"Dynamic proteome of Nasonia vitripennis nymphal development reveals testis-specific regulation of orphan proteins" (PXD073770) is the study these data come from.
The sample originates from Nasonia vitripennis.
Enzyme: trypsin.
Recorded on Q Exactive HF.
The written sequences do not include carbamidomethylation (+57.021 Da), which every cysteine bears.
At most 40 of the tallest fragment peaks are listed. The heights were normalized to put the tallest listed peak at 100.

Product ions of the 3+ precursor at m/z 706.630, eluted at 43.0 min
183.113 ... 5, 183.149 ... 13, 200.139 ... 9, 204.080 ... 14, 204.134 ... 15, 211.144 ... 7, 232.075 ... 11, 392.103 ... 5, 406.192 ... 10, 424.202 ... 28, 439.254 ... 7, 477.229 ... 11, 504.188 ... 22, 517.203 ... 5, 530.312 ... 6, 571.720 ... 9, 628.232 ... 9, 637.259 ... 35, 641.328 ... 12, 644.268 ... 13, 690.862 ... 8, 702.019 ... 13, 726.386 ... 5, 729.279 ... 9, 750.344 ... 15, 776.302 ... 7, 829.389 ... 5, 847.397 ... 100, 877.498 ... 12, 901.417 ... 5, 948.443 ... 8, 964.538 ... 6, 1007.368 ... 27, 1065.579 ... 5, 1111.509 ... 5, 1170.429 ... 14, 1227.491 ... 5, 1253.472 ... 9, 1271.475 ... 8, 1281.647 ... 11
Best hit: CACVHTYDYTPLCASDGK (almost certain, 99%)
Modified residues: only the fixed ones; Formula: C88H132N24O31S3; Share of listed intensity explained: 76%; Cleavages seen: 12 of 17; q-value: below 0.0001; Precursor neutral mass: 2116.868 Da; Order taken from the database: C1-A2, V4-H5, Y7-D8, S15-D16, G17-K18
Peaks accounted for:
183.149: internal PL-CO
204.080: a2
204.134: y2
211.144: internal PL
232.075: b2
392.103: b3
406.192: y4
424.202: y8++
477.229: y5
504.188: b8++
517.203: internal HTYD
628.232: b5
637.259: y6
644.268: internal PLCASD
729.279: b6
750.344: y7
829.389: y8-H2O
847.397: y8
948.443: y9
1007.368: b8
1111.509: y10
1170.429: b9
1253.472: b10-H2O
1271.475: b10